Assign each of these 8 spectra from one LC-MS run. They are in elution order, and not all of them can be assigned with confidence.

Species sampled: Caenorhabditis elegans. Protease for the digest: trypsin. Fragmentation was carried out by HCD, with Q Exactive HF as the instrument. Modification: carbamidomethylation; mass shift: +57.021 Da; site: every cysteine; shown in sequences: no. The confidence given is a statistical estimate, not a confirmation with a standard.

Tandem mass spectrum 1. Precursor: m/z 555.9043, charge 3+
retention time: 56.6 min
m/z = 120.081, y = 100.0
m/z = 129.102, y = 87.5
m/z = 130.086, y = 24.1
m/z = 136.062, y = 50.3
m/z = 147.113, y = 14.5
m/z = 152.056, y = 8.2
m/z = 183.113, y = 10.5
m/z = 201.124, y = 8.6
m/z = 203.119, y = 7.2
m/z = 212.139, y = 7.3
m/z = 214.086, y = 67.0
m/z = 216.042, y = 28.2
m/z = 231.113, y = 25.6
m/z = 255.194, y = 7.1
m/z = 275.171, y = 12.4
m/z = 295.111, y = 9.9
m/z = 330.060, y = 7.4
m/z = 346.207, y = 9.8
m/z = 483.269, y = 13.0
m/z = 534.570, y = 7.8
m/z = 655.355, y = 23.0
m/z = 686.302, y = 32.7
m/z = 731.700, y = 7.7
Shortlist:
#1 FM[+15.9949]KEDTY[+79.9663]TAHAGAK | 0.50
#2 FM[+15.9949]KEDT[+79.9663]YTAHAGAK | 0.40
Peak annotations (first sequence):
immonium F: 120.081
y1-18: 129.102
y1-17: 130.086
y1: 147.113
y2-17: 201.124
immonium Y(ph): 216.042
b2-64: 231.113
y3: 275.171
b2: 295.111
y4: 346.207
y5: 483.269
precursor-64^3: 534.570
y7: 655.355
y12^2: 686.302

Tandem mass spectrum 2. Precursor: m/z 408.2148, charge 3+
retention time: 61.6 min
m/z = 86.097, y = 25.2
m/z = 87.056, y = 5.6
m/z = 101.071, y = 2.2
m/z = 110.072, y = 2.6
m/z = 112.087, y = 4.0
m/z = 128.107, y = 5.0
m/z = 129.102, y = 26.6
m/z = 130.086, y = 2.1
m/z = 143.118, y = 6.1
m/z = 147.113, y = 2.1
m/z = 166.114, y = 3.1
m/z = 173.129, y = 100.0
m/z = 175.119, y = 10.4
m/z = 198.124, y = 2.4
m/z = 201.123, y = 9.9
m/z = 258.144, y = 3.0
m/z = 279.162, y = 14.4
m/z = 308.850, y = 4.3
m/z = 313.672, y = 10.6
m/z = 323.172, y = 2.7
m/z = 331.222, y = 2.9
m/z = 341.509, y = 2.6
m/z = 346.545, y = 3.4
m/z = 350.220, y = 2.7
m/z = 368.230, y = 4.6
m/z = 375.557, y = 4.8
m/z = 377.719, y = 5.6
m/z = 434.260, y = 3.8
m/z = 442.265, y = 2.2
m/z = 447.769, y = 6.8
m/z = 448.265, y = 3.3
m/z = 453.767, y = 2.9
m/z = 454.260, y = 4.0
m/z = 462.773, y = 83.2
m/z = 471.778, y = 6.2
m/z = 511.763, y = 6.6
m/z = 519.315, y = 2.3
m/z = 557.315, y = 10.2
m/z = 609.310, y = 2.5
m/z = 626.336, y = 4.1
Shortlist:
#1 SIGLKS[+79.9663]PERR | 0.99
Mods: phosphorylation on S6
Theoretical neutral mass: 1221.6231 Da
Order not shown by the fragments: S1-I2, L4-S6, P7-E8
Peak annotations:
immonium L/I: 86.097
immonium R-17: 112.087
y2^2: 166.114
a2: 173.129
y1: 175.119
b2: 201.123
b3: 258.144
y4^2: 279.162
y5-98^2: 313.672
y2: 331.222
y8^3: 341.509
precursor-98^3: 375.557
y6-98^2: 377.719
y7-98^2: 434.260
y8-98^2: 462.773
y8^2: 511.763
y9-98^2: 519.315
y4: 557.315
y5-98: 626.336

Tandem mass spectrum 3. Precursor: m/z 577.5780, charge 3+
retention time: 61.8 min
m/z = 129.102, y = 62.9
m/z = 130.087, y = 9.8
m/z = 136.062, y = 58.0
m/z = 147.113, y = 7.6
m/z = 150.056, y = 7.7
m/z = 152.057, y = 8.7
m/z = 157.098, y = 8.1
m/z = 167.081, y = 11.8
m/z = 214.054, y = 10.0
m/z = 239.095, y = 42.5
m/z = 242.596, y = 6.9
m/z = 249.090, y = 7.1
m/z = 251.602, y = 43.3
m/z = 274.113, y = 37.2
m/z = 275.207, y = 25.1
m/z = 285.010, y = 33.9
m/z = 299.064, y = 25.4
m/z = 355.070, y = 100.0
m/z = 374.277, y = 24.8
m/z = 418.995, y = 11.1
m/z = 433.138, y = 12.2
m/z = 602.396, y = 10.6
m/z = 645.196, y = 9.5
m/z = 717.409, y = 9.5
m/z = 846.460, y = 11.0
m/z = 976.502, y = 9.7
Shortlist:
#1 TM[+15.9949]DS[+79.9663]PQEEDVEVKK | 0.95
#2 T[+79.9663]M[+15.9949]DSPQEEDVEVKK | 0.05
Mods: oxidation on M2 and phosphorylation on S4
Theoretical neutral mass: 1729.7118 Da
Order not shown by the fragments: T1-M2, D3-E7, V10-E11
Peak annotations (first sequence):
y1-18: 129.102
y1-17: 130.087
y1: 147.113
b2: 249.090
y2: 275.207
y3: 374.277
b4-98: 433.138
y5: 602.396
y6: 717.409
y7: 846.460

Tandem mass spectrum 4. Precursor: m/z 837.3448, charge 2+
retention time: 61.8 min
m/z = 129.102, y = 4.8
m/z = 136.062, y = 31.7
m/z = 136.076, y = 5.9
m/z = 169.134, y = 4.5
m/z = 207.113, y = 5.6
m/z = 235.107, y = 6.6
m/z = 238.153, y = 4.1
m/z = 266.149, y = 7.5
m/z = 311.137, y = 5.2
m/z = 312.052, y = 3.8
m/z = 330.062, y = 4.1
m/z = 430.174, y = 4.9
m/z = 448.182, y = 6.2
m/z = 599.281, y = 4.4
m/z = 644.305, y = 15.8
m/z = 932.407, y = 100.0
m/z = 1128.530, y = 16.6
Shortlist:
#1 YASGS[+79.9663]PVPSEENSNR | 0.85
#2 YAS[+79.9663]GSPVPSEENSNR | 0.05
Mods: phosphorylation on S5
Theoretical neutral mass: 1672.6730 Da
Order not shown by the fragments: Y1-A2, S3-S5, P6-V7, P8-R15
Peak annotations (first sequence):
immonium Y: 136.076
a2: 207.113
b2: 235.107
b5-98: 448.182
y11-98^2: 599.281
b7-98: 644.305
y8: 932.407
y10: 1128.530

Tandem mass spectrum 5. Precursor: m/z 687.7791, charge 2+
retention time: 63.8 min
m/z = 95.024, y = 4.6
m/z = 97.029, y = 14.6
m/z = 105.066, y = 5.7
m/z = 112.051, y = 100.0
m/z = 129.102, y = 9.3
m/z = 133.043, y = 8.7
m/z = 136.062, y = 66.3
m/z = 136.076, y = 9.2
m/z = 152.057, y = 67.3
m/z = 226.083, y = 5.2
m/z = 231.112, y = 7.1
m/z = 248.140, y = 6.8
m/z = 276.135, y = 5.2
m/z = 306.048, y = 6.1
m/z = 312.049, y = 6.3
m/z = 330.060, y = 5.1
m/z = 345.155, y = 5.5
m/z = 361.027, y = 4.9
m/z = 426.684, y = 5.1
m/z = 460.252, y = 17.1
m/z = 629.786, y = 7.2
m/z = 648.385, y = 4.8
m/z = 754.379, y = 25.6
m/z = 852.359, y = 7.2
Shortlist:
#1 QFSCPQS[+79.9663]PTSR | 0.90
Mods: phosphorylation on S7
Theoretical neutral mass: 1373.5435 Da
Order not shown by the fragments: Q1-F2, S3-C4, P5-S7, P8-R11
Peak annotations:
immonium C(cam): 133.043
a2: 248.140
b2: 276.135
b3-18: 345.155
y7^2: 426.684
y4: 460.252
y7-98: 754.379
y7: 852.359

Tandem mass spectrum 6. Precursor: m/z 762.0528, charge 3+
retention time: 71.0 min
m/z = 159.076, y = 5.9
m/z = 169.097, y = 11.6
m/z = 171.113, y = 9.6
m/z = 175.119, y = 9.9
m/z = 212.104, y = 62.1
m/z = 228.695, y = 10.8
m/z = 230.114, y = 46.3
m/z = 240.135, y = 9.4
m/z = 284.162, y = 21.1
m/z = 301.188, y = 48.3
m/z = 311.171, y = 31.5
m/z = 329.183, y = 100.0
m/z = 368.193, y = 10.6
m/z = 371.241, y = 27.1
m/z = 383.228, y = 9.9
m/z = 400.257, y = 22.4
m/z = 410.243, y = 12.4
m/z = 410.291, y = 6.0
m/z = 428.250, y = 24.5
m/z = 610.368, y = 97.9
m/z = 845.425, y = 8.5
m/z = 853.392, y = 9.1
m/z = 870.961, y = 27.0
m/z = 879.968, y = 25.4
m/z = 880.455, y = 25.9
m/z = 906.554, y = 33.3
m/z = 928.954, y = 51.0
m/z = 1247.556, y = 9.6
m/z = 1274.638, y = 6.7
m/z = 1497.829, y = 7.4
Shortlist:
#1 GTAVVPAAGASQGGSS[+79.9663]PAKPAAPVR | 0.65
#2 GTAVVPAAGASQGGS[+79.9663]SPAKPAAPVR | 0.15
#3 GTAVVPAAGAS[+79.9663]QGGSSPAKPAAPVR | 0.05
Peak annotations (first sequence):
b2: 159.076
internal PA: 169.097
internal AV: 171.113
y1: 175.119
b3-18: 212.104
b3: 230.114
internal PAA: 240.135
a4: 301.188
b4-18: 311.171
b4: 329.183
internal PAAGA: 368.193
y3: 371.241
a5: 400.257
b5-18: 410.243
b5: 428.250
y6: 610.368
y20-98^2: 879.968
y9: 906.554
y20^2: 928.954
y13: 1274.638

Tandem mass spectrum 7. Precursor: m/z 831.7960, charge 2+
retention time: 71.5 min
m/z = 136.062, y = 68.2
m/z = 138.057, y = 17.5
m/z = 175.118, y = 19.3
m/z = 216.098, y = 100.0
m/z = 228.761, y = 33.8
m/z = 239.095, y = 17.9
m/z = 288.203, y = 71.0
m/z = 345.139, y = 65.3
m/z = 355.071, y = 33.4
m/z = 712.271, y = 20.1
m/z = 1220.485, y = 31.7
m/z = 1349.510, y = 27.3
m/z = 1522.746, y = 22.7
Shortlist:
#1 SQEMS[+79.9663]EEDEDDLR | 0.90
Mods: phosphorylation on S5
Theoretical neutral mass: 1661.5764 Da
Order not shown by the fragments: S1-Q2, M4-D11
Peak annotations:
y1: 175.118
b2: 216.098
y2: 288.203
b3: 345.139
y10-98: 1220.485
y11-98: 1349.510

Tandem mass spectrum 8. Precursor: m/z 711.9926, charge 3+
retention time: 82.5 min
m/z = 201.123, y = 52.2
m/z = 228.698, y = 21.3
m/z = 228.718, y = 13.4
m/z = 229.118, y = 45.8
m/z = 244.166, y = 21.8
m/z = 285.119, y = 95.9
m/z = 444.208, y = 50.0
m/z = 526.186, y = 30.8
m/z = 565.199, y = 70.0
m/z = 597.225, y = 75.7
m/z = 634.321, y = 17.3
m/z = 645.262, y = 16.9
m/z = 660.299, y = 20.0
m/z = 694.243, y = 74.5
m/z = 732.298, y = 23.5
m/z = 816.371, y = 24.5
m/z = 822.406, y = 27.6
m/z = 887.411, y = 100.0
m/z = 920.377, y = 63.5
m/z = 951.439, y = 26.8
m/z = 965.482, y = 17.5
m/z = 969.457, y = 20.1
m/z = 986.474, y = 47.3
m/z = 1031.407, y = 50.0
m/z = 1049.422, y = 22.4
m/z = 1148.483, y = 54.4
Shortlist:
#1 VEKTDENAVVESTSSFS[+79.9663]PK | 0.85
#2 VEKTDENAVVESTSS[+79.9663]FSPK | 0.10
Mods: phosphorylation on S17
Theoretical neutral mass: 2132.9515 Da
Order not shown by the fragments: V1-E2, K3-N7, S12-T13, S15-S17, P18-K19
Peak annotations (first sequence):
a2: 201.123
b2: 229.118
y2: 244.166
b8^2: 444.208
y6-98: 634.321
y5: 645.262
y6: 732.298
b7: 816.371
y8-98: 822.406
b8: 887.411
y8: 920.377
y9-98: 951.439
b9-17: 969.457
b9: 986.474
y9-18: 1031.407
y9: 1049.422
y10: 1148.483